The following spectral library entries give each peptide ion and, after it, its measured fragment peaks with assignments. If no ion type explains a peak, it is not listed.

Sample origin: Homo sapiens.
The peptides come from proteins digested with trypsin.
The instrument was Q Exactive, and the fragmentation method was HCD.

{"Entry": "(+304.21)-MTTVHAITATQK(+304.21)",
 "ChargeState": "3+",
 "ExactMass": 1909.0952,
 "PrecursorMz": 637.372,
 "mz": [110.0715, 181.1082, 209.1031, 305.2138, 436.2545, 437.7419, 451.3195, 473.2604, 519.2910, 529.8024, 537.3023, 562.3513, 571.3206, 579.3780, 610.3546, 620.3391, 680.4255, 709.4230, 719.4077, 737.4175, 751.4622, 852.5100, 874.4762, 945.5140, 965.5942, 1036.6323],
 "intensity": [1000, 31, 75, 58, 60, 454, 175, 239, 16, 21, 60, 43, 52, 72, 26, 108, 117, 94, 111, 607, 77, 97, 36, 16, 34, 19],
 "assignment": ["imm H", "internal HA-CO", "internal HA", "whole tag", "b(1)+", "b(5)++", "y(1)+", "b(6)++", "b(2)-H2O+", "b(7)++", "b(2)+", "y(2)-NH3+", "b(8)-H2O++", "y(2)+", "a(3)+", "b(3)-H2O+", "y(3)+", "a(4)+", "b(4)-H2O+", "b(4)+", "y(4)+", "y(5)+", "b(5)+", "b(6)+", "y(6)+", "y(7)+"]}
Match probability: 0.99

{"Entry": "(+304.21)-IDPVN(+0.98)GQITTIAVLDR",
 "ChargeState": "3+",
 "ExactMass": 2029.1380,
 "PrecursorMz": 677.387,
 "mz": [101.0713, 158.0924, 169.1335, 173.0557, 175.1189, 186.0874, 187.1441, 197.1284, 215.1391, 273.1191, 290.1458, 301.1139, 305.2141, 312.1551, 386.2034, 387.2248, 390.3033, 403.2300, 418.2984, 502.2986, 533.3253, 573.3356, 630.3780, 686.4194, 701.4512, 729.4465, 787.4672, 844.4760, 888.5148, 901.4949, 1001.6017, 1029.5533],
 "intensity": [75, 48, 71, 124, 421, 93, 60, 75, 54, 69, 54, 83, 71, 127, 87, 58, 84, 69, 215, 104, 1000, 252, 315, 145, 75, 274, 179, 163, 397, 62, 120, 121],
 "assignment": ["imm Q", "y(1)-NH3+", "internal PV-CO", "internal N(+0.98)G", "y(1)+", "internal GQ", "internal IT-CO", "internal PV", "internal IT", "y(2)-NH3+", "y(2)+", "internal N(+0.98)GQ", "whole tag", "internal DPV", "y(3)-NH3+", "internal TTIA", "a(1)+", "y(3)+", "b(1)+", "y(4)+", "b(2)+", "y(5)+", "b(3)+", "y(6)+", "a(4)+", "b(4)+", "y(7)+", "b(5)+", "y(8)+", "b(6)+", "y(9)+", "b(7)+"]}
Match probability: 0.99

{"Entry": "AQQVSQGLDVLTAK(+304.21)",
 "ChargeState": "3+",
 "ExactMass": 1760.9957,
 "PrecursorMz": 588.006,
 "mz": [101.0714, 143.1180, 145.0972, 171.1129, 173.0921, 183.0765, 187.1077, 200.1030, 200.1394, 216.0979, 228.1343, 257.1244, 273.1193, 286.1396, 305.2141, 311.1347, 328.1614, 414.1984, 427.2300, 451.3201, 522.3572, 623.4047, 699.3412, 718.4772, 736.4884, 927.4534],
 "intensity": [330, 61, 172, 78, 69, 224, 130, 488, 134, 198, 113, 62, 124, 122, 92, 92, 518, 80, 216, 1000, 802, 859, 83, 108, 182, 100],
 "assignment": ["imm Q", "internal GL-CO", "internal TA-CO", "internal GL", "internal TA", "b(2)-NH3+", "internal VS", "b(2)+", "internal QV-CO", "internal SQ", "internal QV", "internal QQ", "internal SQG", "internal GLD", "whole tag", "b(3)-NH3+", "b(3)+", "internal QGLD", "b(4)+", "y(1)+", "y(2)+", "y(3)+", "b(7)+", "y(4)-H2O+", "y(4)+", "b(9)+"]}
Match probability: 0.99

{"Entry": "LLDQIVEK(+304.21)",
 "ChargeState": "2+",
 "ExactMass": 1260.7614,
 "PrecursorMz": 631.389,
 "mz": [101.0713, 185.1647, 199.1805, 201.1233, 213.1596, 214.1549, 216.0980, 227.1754, 229.1183, 242.1499, 244.0928, 305.2142, 342.2024, 357.1767, 442.2667, 451.3200, 470.2614, 562.3521, 580.3625, 679.4309, 792.5151],
 "intensity": [194, 71, 896, 63, 63, 124, 66, 668, 161, 69, 929, 218, 327, 508, 68, 880, 193, 165, 850, 1000, 223],
 "assignment": ["imm Q", "internal IV-CO", "a(2)+", "internal LD-CO", "internal IV", "internal QI-CO", "internal DQ-CO", "b(2)+", "internal LD", "internal QI", "internal DQ", "whole tag", "b(3)+", "internal LDQ", "a(4)+", "y(1)+", "b(4)+", "y(2)-H2O+", "y(2)+", "y(3)+", "y(4)+"]}
Match probability: 0.99

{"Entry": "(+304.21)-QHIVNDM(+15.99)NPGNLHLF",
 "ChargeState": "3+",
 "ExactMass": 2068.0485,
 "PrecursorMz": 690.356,
 "mz": [110.0716, 120.0810, 155.0815, 223.1553, 251.1502, 269.1244, 285.6694, 305.2143, 342.2117, 382.2084, 391.7460, 405.2781, 416.2298, 433.2733, 506.2811, 519.2672, 542.3370, 570.3319, 579.7972, 632.3513, 636.8198, 655.4200, 683.4166, 782.4837, 797.4296],
 "intensity": [1000, 27, 33, 97, 177, 151, 376, 49, 110, 53, 38, 61, 75, 564, 105, 82, 131, 542, 41, 47, 81, 43, 112, 54, 79],
 "assignment": ["imm H", "imm F", "internal PG", "internal HI-CO", "internal HI", "internal NPG", "b(2)++", "whole tag", "b(3)++", "internal PGNL", "b(4)++", "a(1)+", "y(3)+", "b(1)+", "b(6)++", "internal PGNLH", "a(2)+", "b(2)+", "b(7)++", "internal PGNLHL", "b(8)++", "a(3)+", "b(3)+", "b(4)+", "y(7)+"]}
Match probability: 0.99